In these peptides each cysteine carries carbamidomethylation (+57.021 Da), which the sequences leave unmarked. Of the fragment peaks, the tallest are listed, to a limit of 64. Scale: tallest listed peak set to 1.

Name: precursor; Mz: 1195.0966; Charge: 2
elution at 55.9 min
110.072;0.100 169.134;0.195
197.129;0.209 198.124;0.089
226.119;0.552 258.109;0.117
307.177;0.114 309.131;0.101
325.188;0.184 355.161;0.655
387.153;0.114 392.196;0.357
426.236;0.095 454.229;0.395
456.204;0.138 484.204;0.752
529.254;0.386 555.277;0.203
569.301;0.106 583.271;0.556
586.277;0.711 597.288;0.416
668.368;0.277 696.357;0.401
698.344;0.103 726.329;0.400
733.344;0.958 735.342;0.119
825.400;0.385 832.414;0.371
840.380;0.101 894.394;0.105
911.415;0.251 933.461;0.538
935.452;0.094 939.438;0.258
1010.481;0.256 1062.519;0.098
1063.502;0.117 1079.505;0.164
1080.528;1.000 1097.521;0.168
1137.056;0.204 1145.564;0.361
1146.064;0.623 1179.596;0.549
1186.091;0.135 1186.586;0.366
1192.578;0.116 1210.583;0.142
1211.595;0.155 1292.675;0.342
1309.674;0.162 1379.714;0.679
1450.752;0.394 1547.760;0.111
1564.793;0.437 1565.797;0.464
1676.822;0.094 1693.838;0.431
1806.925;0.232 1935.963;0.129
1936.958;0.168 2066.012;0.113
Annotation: 1080.528 y9; 733.344 y6; 484.204 int. PQEE; 586.277 y5; 1379.714 y12; 355.161 int. PQE; 1146.064 y20^2 M+1; 583.271 b5; 226.119 int. PQ; 1179.596 y10; 933.461 y8; 1565.797 y14 M+1; 1564.793 y14; 1693.838 y15; 597.288 int. PQEEL; 696.357 b6; 726.329 int. PQEELE; 454.229 b4; 1450.752 y13; 529.254 y4; 825.400 b7; 832.414 y7; 1186.586 parent-NH3^2; 1145.564 y20^2; 392.196 y3; 1292.675 y11; 939.438 b8; 1010.481 b9; 1806.925 y16; 197.129 b2; 1137.056 y20-NH3^2; 555.277 a5; 169.134 a2; 325.188 b3; 1936.958 y17 M+1; 1097.521 b10; 1079.505 b10-H2O; 1309.674 b12; 1186.091 parent-H2O^2; 1935.963 y17; 1063.502 y9-NH3; 258.109 int. QE; 1192.578 b11-H2O; 307.177 b3-H2O; 387.153 int. QEE; 1547.760 y14-NH3; 309.131 int. GHN; 110.072 Imm-H; 1062.519 y9-H2O; 426.236 a4; 1676.822 y15-NH3; 198.124 int. PQ-CO
Top hit: VPQEELENASLVFTVFGHNMK (0.99)
Modifications: none
Precursor mass error: +0.1 ppm
Intensity explained: 91%
Backbone bonds with an ion: 18 of 20
Taxon: Homo sapiens

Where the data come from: Organism: Homo sapiens. Protease for the digest: trypsin. The fragmentation method was HCD.